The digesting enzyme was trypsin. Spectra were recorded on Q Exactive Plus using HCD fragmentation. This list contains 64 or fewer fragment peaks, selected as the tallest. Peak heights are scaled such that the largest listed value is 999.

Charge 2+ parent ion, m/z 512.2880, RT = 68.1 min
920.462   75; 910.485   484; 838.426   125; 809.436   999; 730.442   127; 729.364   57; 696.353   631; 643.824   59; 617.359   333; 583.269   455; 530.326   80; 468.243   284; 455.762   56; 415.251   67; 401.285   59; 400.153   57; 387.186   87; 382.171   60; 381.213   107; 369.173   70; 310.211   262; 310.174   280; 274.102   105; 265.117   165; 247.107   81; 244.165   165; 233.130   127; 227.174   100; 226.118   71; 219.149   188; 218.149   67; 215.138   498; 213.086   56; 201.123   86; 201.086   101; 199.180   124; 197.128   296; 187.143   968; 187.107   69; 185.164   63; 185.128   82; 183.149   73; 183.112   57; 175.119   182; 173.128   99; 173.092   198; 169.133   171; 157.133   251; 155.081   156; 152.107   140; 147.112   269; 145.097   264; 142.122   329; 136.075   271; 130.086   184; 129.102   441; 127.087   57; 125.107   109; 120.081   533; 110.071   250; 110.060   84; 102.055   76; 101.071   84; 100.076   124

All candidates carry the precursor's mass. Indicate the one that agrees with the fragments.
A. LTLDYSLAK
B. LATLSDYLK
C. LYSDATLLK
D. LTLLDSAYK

Candidate D, LTLLDSAYK. Matched fragment ions of the b and y series: 6 for A, 3 for B, 2 for C and 9 for D.

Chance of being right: 0.99
What each peak is:
* 809.436 = y7
* 187.143 = a2
* 696.353 = y6
* 215.138 = b2
* 910.485 = y8
* 583.269 = y5
* 129.102 = y1-H2O
* 197.128 = b2-H2O
* 468.243 = y4
* 310.174 = y2
* 136.075 = imm. Y
* 147.112 = y1
* 310.211 = b3-H2O
* 130.086 = y1-NH3
* 199.180 = int LL-CO
* 381.213 = y3
* 274.102 = int DSA
* 227.174 = int LL
* 387.186 = int LDSA